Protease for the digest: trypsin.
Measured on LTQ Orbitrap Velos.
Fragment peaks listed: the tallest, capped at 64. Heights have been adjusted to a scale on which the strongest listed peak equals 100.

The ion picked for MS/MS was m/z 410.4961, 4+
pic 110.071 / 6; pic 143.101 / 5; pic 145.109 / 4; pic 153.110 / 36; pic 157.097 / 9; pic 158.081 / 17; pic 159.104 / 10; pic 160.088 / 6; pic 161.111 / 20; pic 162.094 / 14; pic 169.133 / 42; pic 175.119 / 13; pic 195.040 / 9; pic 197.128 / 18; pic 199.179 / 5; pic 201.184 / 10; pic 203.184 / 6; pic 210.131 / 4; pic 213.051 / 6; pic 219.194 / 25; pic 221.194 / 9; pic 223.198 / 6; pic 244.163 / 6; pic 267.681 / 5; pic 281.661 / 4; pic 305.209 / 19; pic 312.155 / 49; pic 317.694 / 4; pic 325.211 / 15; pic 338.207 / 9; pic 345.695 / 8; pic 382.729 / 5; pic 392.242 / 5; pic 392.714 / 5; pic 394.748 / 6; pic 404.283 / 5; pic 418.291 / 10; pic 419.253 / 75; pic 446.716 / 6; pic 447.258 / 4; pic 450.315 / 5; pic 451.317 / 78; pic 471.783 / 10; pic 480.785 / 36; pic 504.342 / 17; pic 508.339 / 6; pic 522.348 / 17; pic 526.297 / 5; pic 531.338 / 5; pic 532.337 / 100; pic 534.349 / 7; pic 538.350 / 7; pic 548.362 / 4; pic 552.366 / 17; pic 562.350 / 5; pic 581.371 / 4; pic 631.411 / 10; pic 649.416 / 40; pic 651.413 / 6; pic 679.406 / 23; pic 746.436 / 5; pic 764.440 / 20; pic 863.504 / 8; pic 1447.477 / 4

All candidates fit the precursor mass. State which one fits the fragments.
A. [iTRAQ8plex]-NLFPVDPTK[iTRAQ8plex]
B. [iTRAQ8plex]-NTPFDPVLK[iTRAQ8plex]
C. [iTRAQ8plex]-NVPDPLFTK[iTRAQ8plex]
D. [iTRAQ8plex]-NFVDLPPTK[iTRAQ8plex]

A, i.e. [iTRAQ8plex]-NLFPVDPTK[iTRAQ8plex]. Ion types: b and y; matched: 11 for A, 2 for B, 3 for C and 5 for D.

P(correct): 0.99
Identified fragments: 532.337 b2; 451.317 y1; 419.253 b1; 312.155 internal-PVD; 169.133 internal-PV-CO; 649.416 y3; 480.785 y6²⁺; 679.406 b3; 764.440 y4; 305.209 intact tag; 197.128 internal-PV; 504.342 a2; 552.366 y2; 325.211 y3²⁺; 471.783 y6-H2O²⁺; 631.411 y3-H2O; 863.504 y5; 534.349 y2-H2O; 651.413 a3; 746.436 y4-H2O; 382.729 y4²⁺; 267.681 y2-H2O²⁺